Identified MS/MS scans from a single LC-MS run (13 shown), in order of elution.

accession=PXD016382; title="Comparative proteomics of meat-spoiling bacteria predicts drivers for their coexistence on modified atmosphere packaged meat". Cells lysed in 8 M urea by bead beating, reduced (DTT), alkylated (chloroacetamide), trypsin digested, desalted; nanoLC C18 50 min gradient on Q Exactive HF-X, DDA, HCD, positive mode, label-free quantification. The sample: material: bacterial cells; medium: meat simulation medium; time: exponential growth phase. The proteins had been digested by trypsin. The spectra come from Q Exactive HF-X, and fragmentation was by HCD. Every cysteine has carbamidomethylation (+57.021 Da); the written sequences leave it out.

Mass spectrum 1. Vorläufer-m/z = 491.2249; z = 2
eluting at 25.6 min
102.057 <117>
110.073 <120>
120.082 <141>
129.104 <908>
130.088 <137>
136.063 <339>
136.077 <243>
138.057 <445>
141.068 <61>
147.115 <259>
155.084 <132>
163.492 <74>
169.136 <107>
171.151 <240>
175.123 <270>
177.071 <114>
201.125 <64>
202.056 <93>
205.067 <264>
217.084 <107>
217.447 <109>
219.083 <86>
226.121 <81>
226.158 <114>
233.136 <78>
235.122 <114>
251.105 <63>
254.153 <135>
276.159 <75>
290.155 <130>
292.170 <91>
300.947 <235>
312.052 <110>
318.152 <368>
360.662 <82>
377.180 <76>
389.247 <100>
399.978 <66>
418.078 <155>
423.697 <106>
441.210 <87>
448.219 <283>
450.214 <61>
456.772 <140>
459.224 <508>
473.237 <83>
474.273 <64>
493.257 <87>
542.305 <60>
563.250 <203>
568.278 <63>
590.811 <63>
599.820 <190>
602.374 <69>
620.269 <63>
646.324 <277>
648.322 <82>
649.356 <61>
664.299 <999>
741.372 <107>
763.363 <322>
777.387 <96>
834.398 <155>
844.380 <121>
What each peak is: 175.123 [y(1) +R], 377.180 [y(3) +SD], 448.219 [y(4) +A], 563.250 [y(5) +D], 664.299 [y(6) +T], 777.387 [y(7) +I], 834.398 [y(8) +G], 205.067 [b(2) +M(ox)G], 318.152 [b(3) +I], 141.068 [b(2)-CH4SO], 254.153 [b(3)-CH4SO], 177.071 [a(2)], 290.155 [a(3)], 459.224 [prec-CH4SO^2+]
Leading candidate: M(ox)GITDASDR, probability 99%
Explained intensity: 34%
From protein: UDP-N-acetylglucosamine--N-acetylmuramyl-(pentapeptide) pyrophosphoryl-undecaprenol N-acetylglucosamine transferase (murG, A0AAW9K8L1)
Location: 348-356
Neutral mass: 980.435 Da
Stretches of unproven order: S7-D8

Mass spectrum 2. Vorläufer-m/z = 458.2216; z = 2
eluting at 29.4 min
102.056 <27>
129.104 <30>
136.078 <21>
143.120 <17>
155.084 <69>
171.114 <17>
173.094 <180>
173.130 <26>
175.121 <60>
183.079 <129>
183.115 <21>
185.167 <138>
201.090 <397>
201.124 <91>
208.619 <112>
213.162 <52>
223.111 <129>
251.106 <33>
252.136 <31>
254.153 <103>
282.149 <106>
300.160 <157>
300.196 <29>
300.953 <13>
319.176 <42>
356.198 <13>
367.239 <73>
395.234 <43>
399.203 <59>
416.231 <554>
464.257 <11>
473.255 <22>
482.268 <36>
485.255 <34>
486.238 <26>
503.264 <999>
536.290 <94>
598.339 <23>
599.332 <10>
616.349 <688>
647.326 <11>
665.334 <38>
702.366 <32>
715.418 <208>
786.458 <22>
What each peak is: 175.121 [y(1) +R], 536.290 [y(4) +PYT], 665.334 [y(5) +E], 251.106 [b(2) +SY], 647.326 [y(5)-H2O], 223.111 [a(2)], 102.056 [imm(E)], 136.078 [imm(Y)]
Leading candidate: SYEPYTR, probability 90%
Explained intensity: 8%
From protein: 3-deoxy-7-phosphoheptulonate synthase (aroF, A0AAW9JVY2)
Location: 241-247
Neutral mass: 914.429 Da
Stretches of unproven order: S1-Y2, P4-T6

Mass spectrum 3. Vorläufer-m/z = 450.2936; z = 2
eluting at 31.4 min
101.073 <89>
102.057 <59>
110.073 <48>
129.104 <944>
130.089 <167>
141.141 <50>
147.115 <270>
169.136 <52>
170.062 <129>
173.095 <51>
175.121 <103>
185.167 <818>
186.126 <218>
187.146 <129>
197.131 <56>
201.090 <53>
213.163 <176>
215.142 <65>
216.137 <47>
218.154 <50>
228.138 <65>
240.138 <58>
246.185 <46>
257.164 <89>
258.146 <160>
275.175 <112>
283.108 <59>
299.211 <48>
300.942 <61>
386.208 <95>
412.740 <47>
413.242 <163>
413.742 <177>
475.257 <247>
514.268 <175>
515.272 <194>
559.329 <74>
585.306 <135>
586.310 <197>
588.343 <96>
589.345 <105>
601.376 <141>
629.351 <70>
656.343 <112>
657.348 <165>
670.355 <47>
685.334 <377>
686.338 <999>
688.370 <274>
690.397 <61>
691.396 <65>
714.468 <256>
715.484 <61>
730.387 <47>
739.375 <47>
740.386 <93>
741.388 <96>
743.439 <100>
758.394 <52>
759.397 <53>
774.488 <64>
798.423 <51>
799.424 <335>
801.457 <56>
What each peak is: 147.115 [y(1) +K], 246.185 [y(2) +V], 601.376 [y(5) +NIQ], 186.126 [b(2) +GK], 299.211 [b(3) +I], 129.104 [y(1)-H2O], 130.089 [y(1)-NH3], 101.073 [imm(Q)]
Leading candidate: GKINIQVK, probability 90%
Explained intensity: 20%
From protein: ATP-dependent Clp protease ATP-binding subunit (RAK27_12115, A0AAW9JXQ5)
Location: 809-816
Neutral mass: 898.573 Da
Stretches of unproven order: G1-K2, N4-Q6
Likely co-fragmented peptide: LREDAATLAEQK, charge 3, m/z 448.92; its peaks: 275.175 [y(2)], 475.257 [y(4)], 514.268 [b(4)], 585.306 [b(5)], 588.343 [y(5)], 656.343 [b(6)]

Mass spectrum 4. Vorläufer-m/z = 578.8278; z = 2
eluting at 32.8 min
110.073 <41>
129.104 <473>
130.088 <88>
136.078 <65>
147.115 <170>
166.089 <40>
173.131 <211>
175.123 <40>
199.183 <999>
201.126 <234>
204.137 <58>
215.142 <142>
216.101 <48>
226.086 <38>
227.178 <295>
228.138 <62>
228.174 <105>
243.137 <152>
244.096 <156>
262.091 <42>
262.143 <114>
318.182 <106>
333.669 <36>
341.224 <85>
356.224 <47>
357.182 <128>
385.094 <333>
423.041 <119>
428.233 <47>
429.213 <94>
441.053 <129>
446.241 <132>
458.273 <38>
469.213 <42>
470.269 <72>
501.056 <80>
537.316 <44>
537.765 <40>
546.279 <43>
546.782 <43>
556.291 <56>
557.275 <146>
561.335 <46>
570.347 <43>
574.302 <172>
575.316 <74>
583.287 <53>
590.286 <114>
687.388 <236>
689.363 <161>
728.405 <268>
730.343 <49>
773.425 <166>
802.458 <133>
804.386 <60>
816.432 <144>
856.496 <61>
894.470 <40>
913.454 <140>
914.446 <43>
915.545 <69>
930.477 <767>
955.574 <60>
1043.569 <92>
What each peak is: 147.115 [y(1) +K], 204.137 [y(2) +G], 318.182 [y(3) +N], 446.241 [y(4) +Q], 574.302 [y(5) +Q], 687.388 [y(6) +L], 816.432 [y(7) +E], 930.477 [y(8) +N], 1043.569 [y(9) +I], 227.178 [b(2) +II], 341.224 [b(3) +N], 470.269 [b(4) +E], 129.104 [y(1)-H2O], 130.088 [y(1)-NH3], 428.233 [y(4)-H2O], 429.213 [y(4)-NH3], 557.275 [y(5)-NH3], 913.454 [y(8)-NH3], 199.183 [a(2)], 215.142 [int EL-CO], 216.101 [int NE-CO], 226.086 [int NE-H2O], 228.138 [int IN], 243.137 [int EL], 244.096 [int NE], 357.182 [int INE]
Leading candidate: IINELQQNGK, probability 99%
Explained intensity: 60%
From protein: Trypsin-like peptidase domain-containing protein (RAK27_14345, A0AAW9KCJ5)
Location: 408-417
Neutral mass: 1155.641 Da
Stretches of unproven order: none

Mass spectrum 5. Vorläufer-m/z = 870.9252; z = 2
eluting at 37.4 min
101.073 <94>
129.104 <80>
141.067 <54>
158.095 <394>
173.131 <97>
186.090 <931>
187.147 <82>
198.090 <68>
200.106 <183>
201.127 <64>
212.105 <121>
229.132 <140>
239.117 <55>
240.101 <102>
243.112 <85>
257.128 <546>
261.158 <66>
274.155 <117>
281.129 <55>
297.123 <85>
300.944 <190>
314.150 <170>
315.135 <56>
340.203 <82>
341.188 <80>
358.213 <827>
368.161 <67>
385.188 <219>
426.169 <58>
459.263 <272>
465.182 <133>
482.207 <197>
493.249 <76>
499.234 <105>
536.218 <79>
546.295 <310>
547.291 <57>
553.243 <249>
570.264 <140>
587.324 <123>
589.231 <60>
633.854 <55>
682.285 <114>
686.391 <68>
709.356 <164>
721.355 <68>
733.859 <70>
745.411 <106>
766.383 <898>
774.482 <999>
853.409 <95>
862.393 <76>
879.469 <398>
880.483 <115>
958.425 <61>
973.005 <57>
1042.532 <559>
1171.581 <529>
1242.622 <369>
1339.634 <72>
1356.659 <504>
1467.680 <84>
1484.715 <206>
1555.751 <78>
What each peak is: 261.158 [y(2) +NK], 358.213 [y(3) +P], 459.263 [y(4) +T], 546.295 [y(5) +S], 709.356 [y(6) +Y], 766.383 [y(7) +G], 879.469 [y(8) +I], 1042.532 [y(9) +Y], 1171.581 [y(10) +E], 1242.622 [y(11) +A], 1356.659 [y(12) +N], 1484.715 [y(13) +Q], 1555.751 [y(14) +A], 186.090 [b(2) +NA], 257.128 [b(3) +A], 385.188 [b(4) +Q], 499.234 [b(5) +N], 570.264 [b(6) +A], 129.104 [y(1)-H2O], 340.203 [y(3)-H2O], 341.188 [y(3)-NH3], 1339.634 [y(12)-NH3], 1467.680 [y(13)-NH3], 733.859 [y(13)-H2O^2+], 239.117 [b(3)-H2O], 240.101 [b(3)-NH3], 368.161 [b(4)-NH3], 482.207 [b(5)-NH3], 553.243 [b(6)-NH3], 682.285 [b(7)-NH3], 158.095 [a(2)], 229.132 [a(3)], 200.106 [int AQ], 212.105 [int PN], 243.112 [int QN], 297.123 [int NAE-H2O], 314.150 [int AQN], 315.135 [int NAE], 101.073 [imm(Q)]
Leading candidate: NAAQNAEYIGYSTPNK, probability 99%
Explained intensity: 76%
Neutral mass: 1739.836 Da
Stretches of unproven order: N1-A2, N15-K16

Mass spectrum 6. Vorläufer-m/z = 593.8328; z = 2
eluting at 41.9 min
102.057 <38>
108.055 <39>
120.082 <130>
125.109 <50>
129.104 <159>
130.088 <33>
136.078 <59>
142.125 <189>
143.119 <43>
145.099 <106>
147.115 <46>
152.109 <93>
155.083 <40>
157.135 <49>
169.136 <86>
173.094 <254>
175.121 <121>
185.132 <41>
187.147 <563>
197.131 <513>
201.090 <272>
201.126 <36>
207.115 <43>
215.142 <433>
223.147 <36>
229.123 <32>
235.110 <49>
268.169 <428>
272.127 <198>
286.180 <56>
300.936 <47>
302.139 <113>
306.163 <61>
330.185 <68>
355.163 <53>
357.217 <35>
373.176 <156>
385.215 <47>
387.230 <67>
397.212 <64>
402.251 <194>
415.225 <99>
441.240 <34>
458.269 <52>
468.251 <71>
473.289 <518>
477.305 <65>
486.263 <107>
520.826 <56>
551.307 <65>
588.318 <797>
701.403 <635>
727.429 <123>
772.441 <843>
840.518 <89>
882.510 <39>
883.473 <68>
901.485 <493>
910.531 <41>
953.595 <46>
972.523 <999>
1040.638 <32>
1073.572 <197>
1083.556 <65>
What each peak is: 175.121 [y(1) +R], 402.251 [y(4) +GGI], 473.289 [y(5) +A], 588.318 [y(6) +D], 701.403 [y(7) +I], 772.441 [y(8) +A], 901.485 [y(9) +E], 972.523 [y(10) +A], 1073.572 [y(11) +T], 215.142 [b(2) +LT], 286.180 [b(3) +A], 415.225 [b(4) +E], 486.263 [b(5) +A], 883.473 [y(9)-H2O], 197.131 [b(2)-H2O], 268.169 [b(3)-H2O], 397.212 [b(4)-H2O], 468.251 [b(5)-H2O], 187.147 [a(2)], 387.230 [a(4)], 458.269 [a(5)], 145.099 [int TA-CO], 155.083 [int TA-H2O], 157.135 [int AI-CO], 173.094 [int TA], 185.132 [int AI], 201.090 [int AE], 201.126 [int ID-CO], 229.123 [int ID], 272.127 [int AEA], 302.139 [int TAE], 373.176 [int TAEA], 385.215 [int AEAI], 102.057 [imm(E)]
Leading candidate: LTAEAIDAGGIR, probability 99%
Explained intensity: 81%
From protein: Arginine deiminase (arcA, A0AAW9JM70)
Location: 72-83
Neutral mass: 1185.651 Da
Stretches of unproven order: G9-I11

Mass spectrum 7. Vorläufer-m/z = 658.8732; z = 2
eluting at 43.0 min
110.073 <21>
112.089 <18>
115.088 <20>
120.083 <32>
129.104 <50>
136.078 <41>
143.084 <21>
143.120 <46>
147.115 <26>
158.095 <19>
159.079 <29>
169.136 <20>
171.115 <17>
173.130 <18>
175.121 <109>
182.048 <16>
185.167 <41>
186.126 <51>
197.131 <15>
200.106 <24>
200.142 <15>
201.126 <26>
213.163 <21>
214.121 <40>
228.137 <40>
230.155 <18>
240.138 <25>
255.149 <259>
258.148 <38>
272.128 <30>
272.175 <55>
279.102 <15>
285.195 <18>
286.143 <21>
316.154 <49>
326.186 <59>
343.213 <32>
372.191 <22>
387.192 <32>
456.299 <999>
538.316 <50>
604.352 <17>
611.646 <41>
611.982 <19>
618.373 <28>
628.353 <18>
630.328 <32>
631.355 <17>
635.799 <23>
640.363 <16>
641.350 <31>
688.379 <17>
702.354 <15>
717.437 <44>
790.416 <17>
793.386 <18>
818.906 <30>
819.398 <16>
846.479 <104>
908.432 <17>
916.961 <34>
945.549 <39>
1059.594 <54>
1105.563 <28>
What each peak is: 175.121 [y(1) +R], 717.437 [y(6)], 846.479 [y(7) +E], 945.549 [y(8) +V], 1059.594 [y(9) +N], 159.079 [b(2) +TG], 258.148 [b(3) +V], 372.191 [b(4) +N], 158.095 [y(1)-NH3], 240.138 [b(3)-H2O], 230.155 [a(3)], 112.089 [imm(R-NH3)]
Leading candidate: TGVNVEVQTTLR, probability 99%
Explained intensity: 16%
From protein: 4-hydroxy-tetrahydrodipicolinate synthase (dapA, A0AAW9JYF3)
Location: 143-154
Neutral mass: 1315.732 Da
Stretches of unproven order: T1-G2, V7-L11

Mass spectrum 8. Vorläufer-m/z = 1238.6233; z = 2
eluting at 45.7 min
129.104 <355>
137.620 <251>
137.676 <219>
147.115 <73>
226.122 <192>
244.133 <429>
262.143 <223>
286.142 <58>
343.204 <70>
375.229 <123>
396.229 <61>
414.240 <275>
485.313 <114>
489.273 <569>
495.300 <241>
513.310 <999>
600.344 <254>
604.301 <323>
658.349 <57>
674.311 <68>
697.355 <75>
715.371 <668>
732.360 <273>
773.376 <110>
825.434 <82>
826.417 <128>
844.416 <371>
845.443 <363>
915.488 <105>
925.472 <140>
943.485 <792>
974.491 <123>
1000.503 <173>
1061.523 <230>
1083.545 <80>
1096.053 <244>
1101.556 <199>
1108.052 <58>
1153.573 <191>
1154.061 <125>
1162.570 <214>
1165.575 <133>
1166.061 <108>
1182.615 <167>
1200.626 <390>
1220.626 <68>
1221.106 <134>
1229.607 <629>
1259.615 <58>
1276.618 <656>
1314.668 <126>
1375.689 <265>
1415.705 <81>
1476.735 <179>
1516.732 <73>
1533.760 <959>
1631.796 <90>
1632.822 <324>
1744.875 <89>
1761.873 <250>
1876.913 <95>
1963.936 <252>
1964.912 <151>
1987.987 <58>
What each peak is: 147.115 [y(1) +K], 262.143 [y(2) +D], 375.229 [y(3) +I], 489.273 [y(4) +N], 604.301 [y(5) +D], 732.360 [y(6) +Q], 845.443 [y(7) +L], 974.491 [y(8) +E], 1061.523 [y(9) +S], 1162.570 [y(10) +T], 1276.618 [y(11) +N], 1375.689 [y(12) +V], 1476.735 [y(13) +T], 1533.760 [y(14) +G], 1632.822 [y(15) +V], 1761.873 [y(16) +E], 1876.913 [y(17) +D], 1963.936 [y(18) +S], 1096.053 [y(20)^2+ +KV], 1153.573 [y(21)^2+ +D], 286.142 [b(3) +GID], 414.240 [b(4) +K], 513.310 [b(5) +V], 600.344 [b(6) +S], 715.371 [b(7) +D], 844.416 [b(8) +E], 943.485 [b(9) +V], 1000.503 [b(10) +G], 1101.556 [b(11) +T], 1200.626 [b(12) +V], 1314.668 [b(13) +N], 1631.796 [b(16) +TSE], 1744.875 [b(17) +L], 1987.987 [b(19) +QD], 1108.052 [b(21)^2+ +NI], 1165.575 [b(22)^2+ +D], 129.104 [y(1)-H2O], 244.133 [y(2)-H2O], 1516.732 [y(14)-NH3], 396.229 [b(4)-H2O], 495.300 [b(5)-H2O], 697.355 [b(7)-H2O], 925.472 [b(9)-H2O], 1083.545 [b(11)-H2O], 1182.615 [b(12)-H2O], 485.313 [a(5)], 915.488 [a(9)], 1229.607 [prec-H2O^2+], 343.204 [int DKV]
Leading candidate: GIDKVSDEVGTVNTSELQDNIDK, probability 99%
Explained intensity: 88%
From protein: CAP-Gly protein (RAK27_13375, A0AAW9K871)
Location: 153-175
Neutral mass: 2475.232 Da
Stretches of unproven order: G1-I2

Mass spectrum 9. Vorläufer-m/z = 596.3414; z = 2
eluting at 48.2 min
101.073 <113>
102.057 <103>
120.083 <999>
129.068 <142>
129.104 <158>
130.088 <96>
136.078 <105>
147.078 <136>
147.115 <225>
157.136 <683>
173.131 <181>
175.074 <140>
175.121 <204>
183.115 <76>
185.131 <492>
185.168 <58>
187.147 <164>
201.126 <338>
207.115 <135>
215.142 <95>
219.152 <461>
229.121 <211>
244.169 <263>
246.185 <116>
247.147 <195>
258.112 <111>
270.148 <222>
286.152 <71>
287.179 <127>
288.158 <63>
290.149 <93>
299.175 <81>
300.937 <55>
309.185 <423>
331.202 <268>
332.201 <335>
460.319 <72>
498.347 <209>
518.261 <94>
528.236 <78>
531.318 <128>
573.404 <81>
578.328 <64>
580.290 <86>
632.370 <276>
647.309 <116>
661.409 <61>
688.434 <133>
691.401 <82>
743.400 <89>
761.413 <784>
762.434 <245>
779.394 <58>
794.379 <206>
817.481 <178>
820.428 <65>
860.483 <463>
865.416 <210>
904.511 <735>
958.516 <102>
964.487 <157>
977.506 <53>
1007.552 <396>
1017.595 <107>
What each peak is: 147.115 [y(1) +K], 244.169 [y(2) +P], 331.202 [y(3) +S], 531.318 [y(5) +SI], 632.370 [y(6) +T], 761.413 [y(7) +E], 860.483 [y(8) +V], 1007.552 [y(9) +F], 185.131 [b(2) +AL], 332.201 [b(3) +F], 129.104 [y(1)-H2O], 130.088 [y(1)-NH3], 743.400 [y(7)-H2O], 157.136 [a(2)], 173.131 [int SI-CO], 183.115 [int SI-H2O], 201.126 [int SI], 219.152 [int FV-CO], 229.121 [int VE], 247.147 [int FV], 102.057 [imm(E)], 120.083 [imm(F)]
Leading candidate: ALFVETSISPK, probability 99%
Explained intensity: 55%
From protein: Metal ABC transporter substrate-binding protein (RAK27_11210, A0AAW9JX80)
Location: 253-263
Neutral mass: 1190.668 Da
Stretches of unproven order: A1-L2, S7-I8
Likely co-fragmented peptide: SSISEDLTIVK, charge 2, m/z 596.34; its peaks: 175.074 [b(2)], 246.185 [y(2)], 288.158 [b(3)], 460.319 [y(4)], 573.404 [y(5)], 688.434 [y(6)], 817.481 [y(7)], 904.511 [y(8)], 1017.595 [y(9)]

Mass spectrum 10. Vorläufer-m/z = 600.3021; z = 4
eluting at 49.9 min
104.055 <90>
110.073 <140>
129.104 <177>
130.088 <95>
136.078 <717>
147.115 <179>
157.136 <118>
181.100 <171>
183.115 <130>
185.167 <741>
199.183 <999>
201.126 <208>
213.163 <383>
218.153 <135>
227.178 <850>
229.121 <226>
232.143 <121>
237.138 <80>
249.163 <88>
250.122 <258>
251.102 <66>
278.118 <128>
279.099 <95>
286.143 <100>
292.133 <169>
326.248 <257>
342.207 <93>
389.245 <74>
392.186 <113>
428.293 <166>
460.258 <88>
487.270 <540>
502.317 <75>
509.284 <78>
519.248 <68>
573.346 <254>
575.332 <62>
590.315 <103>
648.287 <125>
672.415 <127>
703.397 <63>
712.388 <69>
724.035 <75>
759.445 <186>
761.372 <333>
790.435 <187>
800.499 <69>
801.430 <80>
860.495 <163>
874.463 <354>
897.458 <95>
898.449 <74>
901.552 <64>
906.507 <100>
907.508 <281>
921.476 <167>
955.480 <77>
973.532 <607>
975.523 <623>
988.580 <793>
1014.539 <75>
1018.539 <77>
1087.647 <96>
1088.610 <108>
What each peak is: 147.115 [y(1) +K], 218.153 [y(2) +A], 428.293 [y(4) +PL], 575.332 [y(5) +M(ox)], 712.388 [y(6) +H], 955.480 [y(8) +DQ], 724.035 [y(19)^3+], 229.121 [b(2) +ID], 392.186 [b(3) +Y], 129.104 [y(1)-H2O], 130.088 [y(1)-NH3], 201.126 [a(2)], 104.055 [imm(M)], 110.073 [imm(H)], 136.078 [imm(Y)]
Leading candidate: IDYIVHQMAMAGLDQHM(ox)PLAK, probability 90%
Explained intensity: 19%
From protein: Aldehyde-alcohol dehydrogenase (adhE, A0AAW9JXB7)
Location: 44-64
Neutral mass: 2397.179 Da
Stretches of unproven order: I1-D2, I4-L13, D14-Q15, P18-L19

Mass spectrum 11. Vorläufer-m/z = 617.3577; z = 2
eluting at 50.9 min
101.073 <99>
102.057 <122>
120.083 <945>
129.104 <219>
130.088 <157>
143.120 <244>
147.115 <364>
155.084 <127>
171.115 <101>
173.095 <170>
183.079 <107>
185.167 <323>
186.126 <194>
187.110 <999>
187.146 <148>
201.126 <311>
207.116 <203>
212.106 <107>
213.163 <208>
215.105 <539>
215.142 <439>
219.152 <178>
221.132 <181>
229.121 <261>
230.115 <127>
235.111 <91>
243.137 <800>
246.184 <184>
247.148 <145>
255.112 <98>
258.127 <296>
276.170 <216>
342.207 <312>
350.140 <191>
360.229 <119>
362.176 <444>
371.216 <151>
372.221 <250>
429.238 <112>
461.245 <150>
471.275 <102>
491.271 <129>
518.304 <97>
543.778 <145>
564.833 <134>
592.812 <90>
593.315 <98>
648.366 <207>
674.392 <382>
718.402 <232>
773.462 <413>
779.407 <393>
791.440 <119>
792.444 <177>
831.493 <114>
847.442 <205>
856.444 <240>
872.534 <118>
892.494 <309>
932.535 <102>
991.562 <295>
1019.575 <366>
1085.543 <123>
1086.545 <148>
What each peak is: 147.115 [y(1) +K], 518.304 [y(5)], 674.392 [y(7) +GV], 773.462 [y(8) +V], 872.534 [y(9) +V], 215.105 [b(2) +DV], 362.176 [b(3) +F], 461.245 [b(4) +V], 129.104 [y(1)-H2O], 130.088 [y(1)-NH3], 186.126 [y(2)-H2O], 187.110 [a(2)], 120.083 [imm(F)]
Leading candidate: DVFVVGVTNVGK, probability 90%
Explained intensity: 33%
Neutral mass: 1232.701 Da
Stretches of unproven order: D1-V2, G6-V7, T8-G11

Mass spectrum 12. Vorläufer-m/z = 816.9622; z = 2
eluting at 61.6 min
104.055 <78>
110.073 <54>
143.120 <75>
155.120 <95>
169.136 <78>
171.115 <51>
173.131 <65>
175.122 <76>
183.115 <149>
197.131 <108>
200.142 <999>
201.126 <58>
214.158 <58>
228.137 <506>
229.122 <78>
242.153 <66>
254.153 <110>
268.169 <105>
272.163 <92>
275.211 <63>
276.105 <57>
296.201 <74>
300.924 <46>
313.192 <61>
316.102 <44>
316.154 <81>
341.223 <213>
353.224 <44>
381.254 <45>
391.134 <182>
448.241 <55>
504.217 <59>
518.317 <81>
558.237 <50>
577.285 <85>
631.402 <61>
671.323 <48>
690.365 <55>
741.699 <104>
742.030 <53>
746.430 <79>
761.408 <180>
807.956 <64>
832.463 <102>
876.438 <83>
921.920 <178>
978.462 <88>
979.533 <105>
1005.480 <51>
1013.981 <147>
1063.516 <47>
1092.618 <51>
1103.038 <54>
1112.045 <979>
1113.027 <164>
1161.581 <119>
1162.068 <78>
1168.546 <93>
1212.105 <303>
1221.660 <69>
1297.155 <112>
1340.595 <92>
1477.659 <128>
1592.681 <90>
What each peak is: 175.122 [y(1) +R], 832.463 [y(8)], 979.533 [y(9) +F], 1092.618 [y(10) +L], 1221.660 [y(11) +E], 242.153 [b(2) +QL], 313.192 [b(3) +A], 214.158 [a(2)], 807.956 [prec-H2O^2+]
Leading candidate: QLAVELFGTADSIIR, probability 90%
Explained intensity: 8%
From protein: ATP-dependent Clp protease ATP-binding subunit (RAK27_07460, A0AAW9K242)
Location: 489-503
Neutral mass: 1631.910 Da
Stretches of unproven order: Q1-L2, G8-I14
Likely co-fragmented peptide: NLIDSMGITVPVALHLDHGDYEDALECIR, charge 4, m/z 817.41; its peaks: 228.137 [b(2)], 341.223 [b(3)], 448.241 [y(3)], 577.285 [y(4)], 690.365 [y(5)], 761.408 [y(6)], 876.438 [y(7)], 1005.480 [y(8)], 1168.546 [y(9)], 1340.595 [y(11)], 1477.659 [y(12)], 1592.681 [y(13)]

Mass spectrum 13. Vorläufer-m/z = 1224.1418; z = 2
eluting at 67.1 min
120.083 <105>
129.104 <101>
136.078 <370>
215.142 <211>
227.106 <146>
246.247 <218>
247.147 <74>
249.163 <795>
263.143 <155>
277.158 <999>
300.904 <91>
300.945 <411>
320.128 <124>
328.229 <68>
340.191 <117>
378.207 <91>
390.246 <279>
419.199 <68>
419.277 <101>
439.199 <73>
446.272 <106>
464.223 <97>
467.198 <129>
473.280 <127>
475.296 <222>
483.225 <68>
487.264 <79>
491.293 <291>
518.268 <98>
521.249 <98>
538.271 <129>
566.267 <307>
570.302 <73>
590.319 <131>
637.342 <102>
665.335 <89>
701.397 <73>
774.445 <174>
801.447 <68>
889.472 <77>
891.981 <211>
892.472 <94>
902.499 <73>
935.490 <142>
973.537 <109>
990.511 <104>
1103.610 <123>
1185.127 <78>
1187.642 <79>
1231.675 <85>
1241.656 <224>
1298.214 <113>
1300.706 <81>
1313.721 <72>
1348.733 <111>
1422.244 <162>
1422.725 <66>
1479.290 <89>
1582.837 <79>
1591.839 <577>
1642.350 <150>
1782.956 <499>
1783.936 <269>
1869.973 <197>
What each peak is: 801.447 [y(7)], 902.499 [y(8) +T], 973.537 [y(9) +A], 1187.642 [y(11) +DV], 1300.706 [y(12) +L], 1782.956 [y(17)], 891.981 [y(17)^2+], 320.128 [b(3) +GFD], 467.198 [b(4) +F], 566.267 [b(5) +V], 665.335 [b(6) +V], 439.199 [a(4)], 538.271 [a(5)], 637.342 [a(6)], 120.083 [imm(F)]
Leading candidate: GFDFVVPNAAELDVATGELDIVR, probability 90%
Explained intensity: 20%
From protein: Ribosome hibernation promoting factor (raiA, A0AAW9K517)
Location: 104-126
Neutral mass: 2446.269 Da
Stretches of unproven order: G1-D3, P7-E11, D13-V14, G17-R23